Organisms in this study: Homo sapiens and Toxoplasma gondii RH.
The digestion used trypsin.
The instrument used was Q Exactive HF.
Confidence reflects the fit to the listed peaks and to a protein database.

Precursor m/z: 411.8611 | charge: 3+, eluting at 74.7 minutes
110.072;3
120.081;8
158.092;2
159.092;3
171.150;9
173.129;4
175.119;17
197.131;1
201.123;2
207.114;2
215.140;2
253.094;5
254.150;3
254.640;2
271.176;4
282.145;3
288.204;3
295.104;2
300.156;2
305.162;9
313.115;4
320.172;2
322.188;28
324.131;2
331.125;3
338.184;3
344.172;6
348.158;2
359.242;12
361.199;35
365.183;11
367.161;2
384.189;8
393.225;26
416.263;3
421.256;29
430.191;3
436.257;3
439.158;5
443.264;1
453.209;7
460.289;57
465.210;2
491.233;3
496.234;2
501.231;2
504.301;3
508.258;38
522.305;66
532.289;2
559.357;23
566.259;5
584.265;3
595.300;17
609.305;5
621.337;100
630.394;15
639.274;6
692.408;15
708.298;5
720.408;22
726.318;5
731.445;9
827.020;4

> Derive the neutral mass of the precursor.
1232.561 Da, i.e. (m/z − 1.00728) × 3.

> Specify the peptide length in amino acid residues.
It contains 10 residues.

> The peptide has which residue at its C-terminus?
Arginine, symbol R.

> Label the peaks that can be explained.
| m/z | ion |
|---|---|
| 110.072 | imm H |
| 120.081 | imm F |
| 158.092 | y1-NH3 |
| 159.092 | imm W |
| 173.129 | a2 |
| 175.119 | y1 |
| 201.123 | b2 |
| 254.640 | y3²⁺ |
| 320.172 | b3-H2O |
| 324.131 | int(HDA) |
| 338.184 | b3 |
| 344.172 | y2-NH3 |
| 361.199 | y2 |
| 439.158 | int(HDAD) |
| 453.209 | b4 |
| 491.233 | y3-NH3 |
| 595.300 | y4 |
| 639.274 | b6 |
| 708.298 | b7-H2O |
| 726.318 | b7 |

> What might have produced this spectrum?
SLHDADSFWR
Reliability: 99%
Likely interfering peptide: EGLTVFR (2+, m/z 411.23): b3 300.156, y2 322.188, y3 421.256, y4 522.305, y6 692.408